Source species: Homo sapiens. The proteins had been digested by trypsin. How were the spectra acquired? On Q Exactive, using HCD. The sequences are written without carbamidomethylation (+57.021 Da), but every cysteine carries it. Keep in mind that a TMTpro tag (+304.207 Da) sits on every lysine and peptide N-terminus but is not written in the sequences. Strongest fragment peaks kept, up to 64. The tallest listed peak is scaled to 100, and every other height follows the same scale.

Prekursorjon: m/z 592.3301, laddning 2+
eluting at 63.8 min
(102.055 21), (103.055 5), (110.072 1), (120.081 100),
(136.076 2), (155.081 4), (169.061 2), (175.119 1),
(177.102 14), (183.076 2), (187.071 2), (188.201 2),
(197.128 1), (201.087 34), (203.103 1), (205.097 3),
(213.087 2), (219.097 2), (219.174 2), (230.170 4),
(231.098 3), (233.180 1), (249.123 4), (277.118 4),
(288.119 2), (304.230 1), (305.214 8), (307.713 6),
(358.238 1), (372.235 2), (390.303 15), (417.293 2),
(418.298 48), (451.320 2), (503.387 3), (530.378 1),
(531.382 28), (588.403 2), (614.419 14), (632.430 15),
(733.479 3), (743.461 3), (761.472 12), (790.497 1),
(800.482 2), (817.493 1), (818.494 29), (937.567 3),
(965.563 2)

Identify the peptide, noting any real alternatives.
IITEGFEA
Match confidence: high

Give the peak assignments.
219.097  y2 +EA
418.298  b1 +I
531.382  b2 +I
632.430  b3 +T
761.472  b4 +E
818.494  b5 +G
965.563  b6 +F
201.087  y2-H2O
614.419  b3-H2O
743.461  b4-H2O
800.482  b5-H2O
390.303  a1
503.387  a2
733.479  a4
790.497  a5
937.567  a6
169.061  int. EG-H2O
177.102  int. GF-CO
187.071  int. EG
203.103  int. TE-CO
205.097  int. GF
213.087  int. TE-H2O
231.098  int. TE
249.123  int. FE-CO
277.118  int. FE
288.119  int. TEG
102.055  imm E
120.081  imm F
305.214  tag ion

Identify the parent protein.
T-complex protein 1 subunit zeta (CCT6A, P40227), residues 118 to 125.

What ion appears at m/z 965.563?
m/z 965.563 = b6; the first 6 residues (IITEGF), charge 1+.